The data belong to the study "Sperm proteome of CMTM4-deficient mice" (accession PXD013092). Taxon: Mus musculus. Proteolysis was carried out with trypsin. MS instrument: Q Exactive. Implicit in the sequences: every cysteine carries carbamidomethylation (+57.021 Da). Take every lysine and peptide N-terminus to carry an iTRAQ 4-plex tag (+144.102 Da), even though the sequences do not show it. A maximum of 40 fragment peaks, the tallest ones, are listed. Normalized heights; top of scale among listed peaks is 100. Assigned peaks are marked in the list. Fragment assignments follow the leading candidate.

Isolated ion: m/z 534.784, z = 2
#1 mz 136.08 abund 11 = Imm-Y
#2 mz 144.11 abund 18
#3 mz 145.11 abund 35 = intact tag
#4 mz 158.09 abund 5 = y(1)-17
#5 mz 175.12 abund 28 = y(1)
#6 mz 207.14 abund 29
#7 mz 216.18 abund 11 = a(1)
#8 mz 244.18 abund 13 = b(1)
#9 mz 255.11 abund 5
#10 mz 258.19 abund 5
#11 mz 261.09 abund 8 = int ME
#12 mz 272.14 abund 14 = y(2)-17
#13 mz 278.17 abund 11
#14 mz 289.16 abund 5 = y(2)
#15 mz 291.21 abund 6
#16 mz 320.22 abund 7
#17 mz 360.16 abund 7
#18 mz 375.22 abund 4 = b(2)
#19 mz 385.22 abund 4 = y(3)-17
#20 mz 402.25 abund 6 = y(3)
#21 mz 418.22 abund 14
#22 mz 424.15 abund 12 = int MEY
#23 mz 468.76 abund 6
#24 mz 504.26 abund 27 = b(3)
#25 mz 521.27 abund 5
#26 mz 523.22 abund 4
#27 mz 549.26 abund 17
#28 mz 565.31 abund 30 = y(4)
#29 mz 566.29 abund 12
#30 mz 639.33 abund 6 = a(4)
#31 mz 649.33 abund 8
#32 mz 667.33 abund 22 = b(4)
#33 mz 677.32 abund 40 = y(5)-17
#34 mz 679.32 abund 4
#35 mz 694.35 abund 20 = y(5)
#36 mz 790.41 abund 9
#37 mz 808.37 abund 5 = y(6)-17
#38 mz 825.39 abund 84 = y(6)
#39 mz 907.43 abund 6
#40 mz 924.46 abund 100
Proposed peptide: VMEYINR
Probability correct: 99%
Mods: only the fixed ones | Intensity explained: 59% | Bond coverage: 6 of 6 | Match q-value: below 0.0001 | Observed mass: 1067.553 Da | Order not shown by the fragments: none